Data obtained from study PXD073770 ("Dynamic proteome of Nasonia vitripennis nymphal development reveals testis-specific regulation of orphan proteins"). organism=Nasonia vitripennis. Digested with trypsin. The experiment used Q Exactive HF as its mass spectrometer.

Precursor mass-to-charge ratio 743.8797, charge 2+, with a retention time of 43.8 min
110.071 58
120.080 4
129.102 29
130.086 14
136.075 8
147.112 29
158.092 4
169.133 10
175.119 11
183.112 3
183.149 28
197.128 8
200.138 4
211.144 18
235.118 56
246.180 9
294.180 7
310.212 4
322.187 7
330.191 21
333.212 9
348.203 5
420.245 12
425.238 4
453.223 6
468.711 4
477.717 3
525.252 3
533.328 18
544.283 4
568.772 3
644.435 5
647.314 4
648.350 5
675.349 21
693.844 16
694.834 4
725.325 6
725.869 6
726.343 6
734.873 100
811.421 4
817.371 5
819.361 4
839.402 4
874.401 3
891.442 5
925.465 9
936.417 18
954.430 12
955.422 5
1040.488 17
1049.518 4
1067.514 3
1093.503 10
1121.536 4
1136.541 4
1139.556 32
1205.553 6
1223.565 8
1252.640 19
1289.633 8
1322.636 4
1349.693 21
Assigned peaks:
- 147.11: y1
- 246.18: y2
- 333.21: y3
- 420.25: y4
- 533.33: y5
- 648.35: y6
- 811.42: y7
- 925.47: y8
- 1040.49: y9
- 1139.56: y10
- 1252.64: y11
- 1349.69: y12
- 675.35: y12++
- 235.12: b2
- 348.20: b3
- 839.40: b7
- 954.43: b8
- 477.72: b8++
- 1067.51: b9
- 129.10: y1-H2O
- 130.09: y1-NH3
- 1121.54: y10-H2O
- 330.19: b3-H2O
- 544.28: b5-H2O
- 936.42: b8-H2O
- 468.71: b8-H2O++
- 525.25: b9-H2O++
- 1136.54: b10-H2O
- 568.77: b10-H2O++
- 1223.57: b11-H2O
- 1322.64: b12-H2O
- 734.87: precursor-H2O++
- 183.15: int. PI-CO
- 211.14: int. PI
- 310.21: int. PIV
- 425.24: int. PIVD
- 110.07: Imm-H
- 136.08: Imm-Y
Shortlist:
* HPIVDNYDLSSVK, 0.99
Mods: none | Calculated monoisotopic mass: 1485.7464 Da | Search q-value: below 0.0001 | Source protein: Luciferin 4-monooxygenase (100121299, A0A7M7TDI1) | Residues: 292-304 | Stretches of unproven order: none